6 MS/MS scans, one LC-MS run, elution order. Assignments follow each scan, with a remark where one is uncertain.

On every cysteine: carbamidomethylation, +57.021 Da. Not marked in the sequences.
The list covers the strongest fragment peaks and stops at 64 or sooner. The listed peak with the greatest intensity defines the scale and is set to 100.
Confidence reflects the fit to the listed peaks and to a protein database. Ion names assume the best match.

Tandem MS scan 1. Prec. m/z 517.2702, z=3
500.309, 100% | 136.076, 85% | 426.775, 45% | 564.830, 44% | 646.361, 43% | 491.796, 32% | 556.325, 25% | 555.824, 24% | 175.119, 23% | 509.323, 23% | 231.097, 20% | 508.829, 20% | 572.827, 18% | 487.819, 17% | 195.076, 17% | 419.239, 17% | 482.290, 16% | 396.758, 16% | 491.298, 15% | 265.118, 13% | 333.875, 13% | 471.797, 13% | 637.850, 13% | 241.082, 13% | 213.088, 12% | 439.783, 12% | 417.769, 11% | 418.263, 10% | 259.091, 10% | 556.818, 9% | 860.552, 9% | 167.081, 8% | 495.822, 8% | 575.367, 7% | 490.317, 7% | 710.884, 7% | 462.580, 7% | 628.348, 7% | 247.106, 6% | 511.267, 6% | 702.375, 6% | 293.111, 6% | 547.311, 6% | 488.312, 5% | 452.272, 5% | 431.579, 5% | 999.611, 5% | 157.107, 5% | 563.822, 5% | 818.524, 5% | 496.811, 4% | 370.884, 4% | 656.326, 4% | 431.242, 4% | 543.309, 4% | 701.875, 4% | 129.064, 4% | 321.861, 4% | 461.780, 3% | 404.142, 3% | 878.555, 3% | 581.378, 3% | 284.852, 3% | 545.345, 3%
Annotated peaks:
419.239  y3
575.367  y4
471.797  y7^2
999.611  y8
500.309  y8^2
564.830  y9^2
646.361  y10^2
431.242  y10^3
710.884  y11^2
259.091  b2
491.796  y8-17^2
555.824  y9-18^2
637.850  y10-17^2
701.875  y11-18^2
702.375  y11-17^2
241.082  b2-18
404.142  b3-18
231.097  a2
511.267  prec-18^3
265.118  int(EY-28)
293.111  int(EY)
136.076  imm. Y
431.579  y10^3+i
556.325  y9-18^2+i
Rank 1: EEYEGPNK[Dimethyl]K[Dimethyl]PRF
Reliability: fairly confident
Cleavages seen: 7 of 11
Source protein: Splicing factor, proline- and glutamine-rich (Sfpq, Q8VIJ6)
Measured neutral mass: 1548.789 Da
Order not fixed by the main ion series: P6-K8, P10-F12

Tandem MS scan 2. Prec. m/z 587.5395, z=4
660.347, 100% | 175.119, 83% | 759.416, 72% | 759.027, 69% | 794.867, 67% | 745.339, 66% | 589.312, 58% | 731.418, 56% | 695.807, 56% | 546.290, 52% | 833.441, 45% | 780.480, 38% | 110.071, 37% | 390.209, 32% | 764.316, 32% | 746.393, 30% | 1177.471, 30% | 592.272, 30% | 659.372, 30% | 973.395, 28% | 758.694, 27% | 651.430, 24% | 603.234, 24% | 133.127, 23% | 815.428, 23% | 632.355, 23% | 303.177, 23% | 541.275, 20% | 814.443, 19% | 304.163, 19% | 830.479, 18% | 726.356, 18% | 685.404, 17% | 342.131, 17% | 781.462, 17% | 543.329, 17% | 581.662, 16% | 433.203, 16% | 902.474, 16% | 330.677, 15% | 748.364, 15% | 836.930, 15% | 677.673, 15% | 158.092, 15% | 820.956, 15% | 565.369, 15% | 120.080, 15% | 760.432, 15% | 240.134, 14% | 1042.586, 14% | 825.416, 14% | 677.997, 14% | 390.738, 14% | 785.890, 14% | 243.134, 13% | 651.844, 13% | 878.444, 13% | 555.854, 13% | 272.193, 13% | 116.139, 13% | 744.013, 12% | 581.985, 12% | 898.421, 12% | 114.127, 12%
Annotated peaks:
175.119  y1
390.209  y3
592.272  y5
764.316  y7
1177.471  y12
695.807  y14^2
745.339  y15^2
794.867  y16^2
589.312  b5
660.347  b6
330.677  b6^2
759.416  b7
878.444  b18^2
158.092  y1-17
120.080  b2-17^2
632.355  a6
731.418  a7
Rank 1: AR[Dimethyl]FGEAVVVGRPGSGDGDSDQSR
Reliability: doubtful
Measured neutral mass: 2346.129 Da

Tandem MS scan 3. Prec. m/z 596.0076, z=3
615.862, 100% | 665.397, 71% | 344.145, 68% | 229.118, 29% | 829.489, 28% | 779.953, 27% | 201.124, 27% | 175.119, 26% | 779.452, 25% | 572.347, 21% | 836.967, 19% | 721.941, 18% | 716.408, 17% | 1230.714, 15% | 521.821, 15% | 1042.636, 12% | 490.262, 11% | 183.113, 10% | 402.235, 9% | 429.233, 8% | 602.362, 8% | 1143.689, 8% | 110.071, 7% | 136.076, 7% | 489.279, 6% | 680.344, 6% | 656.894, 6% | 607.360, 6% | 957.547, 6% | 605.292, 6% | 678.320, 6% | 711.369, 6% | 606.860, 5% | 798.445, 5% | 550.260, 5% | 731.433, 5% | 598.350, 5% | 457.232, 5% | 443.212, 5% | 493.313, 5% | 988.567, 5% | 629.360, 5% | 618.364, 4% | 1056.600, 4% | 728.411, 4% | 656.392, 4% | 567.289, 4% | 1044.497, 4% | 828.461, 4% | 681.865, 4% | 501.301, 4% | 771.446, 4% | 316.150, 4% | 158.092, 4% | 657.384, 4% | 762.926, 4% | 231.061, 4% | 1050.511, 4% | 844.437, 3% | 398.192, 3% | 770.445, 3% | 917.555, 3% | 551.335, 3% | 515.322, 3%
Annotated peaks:
175.119  y1
489.279  y4
602.362  y5
716.408  y6
829.489  y7
493.313  y8^2
1042.636  y9
521.821  y9^2
1143.689  y10
572.347  y10^2
1230.714  y11
615.862  y11^2
665.397  y12^2
721.941  y13^2
779.452  y14^2
836.967  y15^2
229.118  b2
344.145  b3
457.232  b4
158.092  y1-17
606.860  y11-18^2
656.392  y12-18^2
770.445  y14-18^2
201.124  a2
316.150  a3
429.233  a4
231.061  int(DD)
402.235  int(STGK[Dimethyl])
443.212  int(DDLV)
607.360  y11-18^2+i
656.894  y12-18^2+i
779.953  y14^2+i
Rank 1: LDDLVSTGK[Dimethyl]LNLSQVR
Reliability: fairly confident
Cleavages seen: 13 of 15
Source protein: ATP-dependent RNA helicase DDX1 (Ddx1, Q91VR5)
Measured neutral mass: 1785.001 Da
Order not fixed by the main ion series: S13-V15

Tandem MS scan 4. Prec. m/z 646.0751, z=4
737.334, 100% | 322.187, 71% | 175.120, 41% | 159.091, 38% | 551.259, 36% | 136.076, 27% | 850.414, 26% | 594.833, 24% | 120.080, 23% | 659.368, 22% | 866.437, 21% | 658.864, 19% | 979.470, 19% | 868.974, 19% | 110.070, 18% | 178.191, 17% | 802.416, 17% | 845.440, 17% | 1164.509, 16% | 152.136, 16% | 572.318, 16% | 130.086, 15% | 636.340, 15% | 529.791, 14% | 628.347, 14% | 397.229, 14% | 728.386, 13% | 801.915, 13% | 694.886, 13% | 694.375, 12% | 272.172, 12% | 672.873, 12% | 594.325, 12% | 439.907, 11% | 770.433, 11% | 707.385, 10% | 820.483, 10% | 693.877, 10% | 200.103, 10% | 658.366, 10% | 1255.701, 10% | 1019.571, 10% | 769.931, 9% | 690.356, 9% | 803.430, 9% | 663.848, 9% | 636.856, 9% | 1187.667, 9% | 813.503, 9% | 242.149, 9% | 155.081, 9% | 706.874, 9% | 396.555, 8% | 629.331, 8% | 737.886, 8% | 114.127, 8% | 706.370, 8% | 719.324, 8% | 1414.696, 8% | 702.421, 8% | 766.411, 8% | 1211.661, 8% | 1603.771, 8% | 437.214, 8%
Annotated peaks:
175.120  y1
322.187  y2
437.214  y3
551.259  y4
737.334  y5
850.414  y6
979.470  y7
130.086  b1
1187.667  b10
594.325  b10^2
396.555  b10^3
658.366  b11^2
693.877  b12^2
801.915  b14^2
866.437  b15^2
719.324  y5-18
728.386  b13-18^2
200.103  int(QA)
120.080  imm. F
159.091  imm. W
694.375  b12^2+i
802.416  b14^2+i
Rank 1: [Dimethyl]-TTSEEK[Dimethyl]K[Dimethyl]ALDQASEEIWNDFR
Reliability: fairly confident
Cleavages seen: 11 of 20
Source protein: Methionine aminopeptidase 2 (Metap2, O08663)
Measured neutral mass: 2580.271 Da
Order not fixed by the main ion series: T2-D10, S13-E14

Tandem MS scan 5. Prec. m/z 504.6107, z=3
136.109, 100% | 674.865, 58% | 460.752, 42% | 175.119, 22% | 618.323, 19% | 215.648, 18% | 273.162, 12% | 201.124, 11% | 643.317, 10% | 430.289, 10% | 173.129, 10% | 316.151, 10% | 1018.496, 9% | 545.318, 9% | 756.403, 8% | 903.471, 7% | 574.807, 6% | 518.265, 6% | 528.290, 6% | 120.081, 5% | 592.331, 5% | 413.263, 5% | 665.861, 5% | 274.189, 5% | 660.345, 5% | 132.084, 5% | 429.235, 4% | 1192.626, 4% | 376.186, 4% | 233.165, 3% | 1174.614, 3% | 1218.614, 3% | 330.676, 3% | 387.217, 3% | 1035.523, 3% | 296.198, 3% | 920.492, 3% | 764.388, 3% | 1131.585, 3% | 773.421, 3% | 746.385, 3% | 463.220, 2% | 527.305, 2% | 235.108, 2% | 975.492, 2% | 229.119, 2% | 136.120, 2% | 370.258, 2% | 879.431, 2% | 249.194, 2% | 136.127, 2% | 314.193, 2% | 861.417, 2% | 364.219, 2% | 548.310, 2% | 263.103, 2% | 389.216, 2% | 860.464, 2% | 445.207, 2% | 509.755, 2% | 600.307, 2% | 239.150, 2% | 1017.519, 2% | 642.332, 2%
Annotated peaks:
175.119  y1
430.289  y3
215.648  y3^2
545.318  y4
273.162  y4^2
660.345  y5
330.676  y5^2
773.421  y6
387.217  y6^2
920.492  y7
460.752  y7^2
1035.523  y8
518.265  y8^2
574.807  y9^2
618.323  y10^2
674.865  y11^2
364.219  b3
592.331  b5
314.193  y2-17
413.263  y3-17
527.305  y4-18
528.290  y4-17
642.332  y5-18
643.317  y5-17
756.403  y6-17
903.471  y7-17
1017.519  y8-18
1018.496  y8-17
509.755  y8-17^2
1131.585  y9-17
1218.614  y10-17
665.861  y11-18^2
136.109  a1
249.194  a2
173.129  int(LS-28)
201.124  int(LS)
229.119  int(LD)
235.108  int(DF-28)
263.103  int(DF)
316.151  int(SLD)
376.186  int(LDF)
429.235  int(LSLD)
463.220  int(SLDF)
120.081  imm. F
Rank 1: [Dimethyl:2H(4)]-MLSLDFLDDVRR
Reliability: fairly confident
Cleavages seen: 10 of 11
Source protein: Signal peptidase complex catalytic subunit SEC11A (Sec11a, Q9R0P6)
Measured neutral mass: 1510.810 Da
Order not fixed by the main ion series: V10-R11

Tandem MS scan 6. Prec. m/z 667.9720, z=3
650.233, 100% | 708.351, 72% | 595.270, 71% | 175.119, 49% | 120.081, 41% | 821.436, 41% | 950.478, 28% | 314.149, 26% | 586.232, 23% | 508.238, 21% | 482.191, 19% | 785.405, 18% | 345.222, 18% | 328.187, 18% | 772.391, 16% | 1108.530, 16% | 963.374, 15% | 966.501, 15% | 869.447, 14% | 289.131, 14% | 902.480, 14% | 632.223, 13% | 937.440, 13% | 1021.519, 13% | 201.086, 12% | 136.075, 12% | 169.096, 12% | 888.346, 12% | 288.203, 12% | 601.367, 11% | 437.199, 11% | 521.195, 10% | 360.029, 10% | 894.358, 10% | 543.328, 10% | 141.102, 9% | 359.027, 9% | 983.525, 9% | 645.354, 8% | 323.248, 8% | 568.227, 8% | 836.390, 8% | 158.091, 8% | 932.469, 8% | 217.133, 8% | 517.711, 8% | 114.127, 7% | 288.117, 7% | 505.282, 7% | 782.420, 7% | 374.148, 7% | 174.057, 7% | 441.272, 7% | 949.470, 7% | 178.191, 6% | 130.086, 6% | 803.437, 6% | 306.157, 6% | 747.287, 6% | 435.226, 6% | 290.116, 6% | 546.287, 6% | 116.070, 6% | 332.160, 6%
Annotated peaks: nothing assigned
Rank 1: unknown
Measured neutral mass: 2000.894 Da

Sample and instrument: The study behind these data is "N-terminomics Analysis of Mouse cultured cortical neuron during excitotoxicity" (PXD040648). Source organism: Mus musculus. Experimental condition: strain: C57BL/6; material: primary cortical neurons (embryonic, 7 days in vitro); medium: neurobasal medium with B27; extract: N-terminal peptide enrichment (TAILS); fraction: fraction 2. The digestion used trypsin. Acquired on LTQ Orbitrap with HCD.